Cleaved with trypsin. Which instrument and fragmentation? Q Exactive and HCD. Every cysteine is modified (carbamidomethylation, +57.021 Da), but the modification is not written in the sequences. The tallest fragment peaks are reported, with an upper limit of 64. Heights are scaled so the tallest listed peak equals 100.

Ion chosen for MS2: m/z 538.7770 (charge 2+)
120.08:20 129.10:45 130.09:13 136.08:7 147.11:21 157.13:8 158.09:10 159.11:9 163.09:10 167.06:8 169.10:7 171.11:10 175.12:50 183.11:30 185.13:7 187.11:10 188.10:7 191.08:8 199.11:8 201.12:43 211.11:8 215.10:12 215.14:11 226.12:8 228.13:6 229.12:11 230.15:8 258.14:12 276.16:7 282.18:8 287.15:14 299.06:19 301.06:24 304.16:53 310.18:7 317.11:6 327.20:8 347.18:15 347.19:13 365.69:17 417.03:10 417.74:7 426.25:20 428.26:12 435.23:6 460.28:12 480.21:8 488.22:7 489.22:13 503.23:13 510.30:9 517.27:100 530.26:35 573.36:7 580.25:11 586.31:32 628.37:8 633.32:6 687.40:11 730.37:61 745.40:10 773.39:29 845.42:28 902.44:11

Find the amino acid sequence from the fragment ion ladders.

From precursor m/z 538.7770 and charge 2+, the neutral mass comes to 1075.539 Da.

y ladder (C-terminus first), start = water + proton (19.018):
y1 175.12: +156.10 = R
y2 304.16: +129.04 = E
y? 633.32: +329.16 = a gap, not read here
y? 730.37: +97.05 = P
Spacing between the final y ion and MH+: 346.18 = a gap, not read here

b series, read from the N-terminus, starting from a proton (1.007):
b1 191.08: +190.07 = F with the terminal +43.01
b2 347.18: +156.10 = R
b? 773.39: +426.21 = a gap, not read here
b? 902.44: +129.05 = E
Last b ion to MH+ minus water: 156.10 = R

Reading, N- to C-terminus: (carb)-FRP<329.16>ER (unresolved stretches are given as masses).

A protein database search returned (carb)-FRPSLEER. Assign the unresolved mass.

SLE weighs 329.159, for the gap of 329.16.
Peptide mass: 1075.541 Da (calculated).

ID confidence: fairly high
Fragment annotation: 730.37 (y6), 304.16 (y2), 175.12 (y1), 530.26 (prec-NH3^2), 773.39 (b6), 120.08 (imm. F), 365.69 (y6^2), 347.18 (b2), 902.44 (b7), 745.40 (a6), 158.09 (y1-NH3), 163.09 (a1), 191.08 (b1), 633.32 (y5), 435.23 (y7-NH3^2)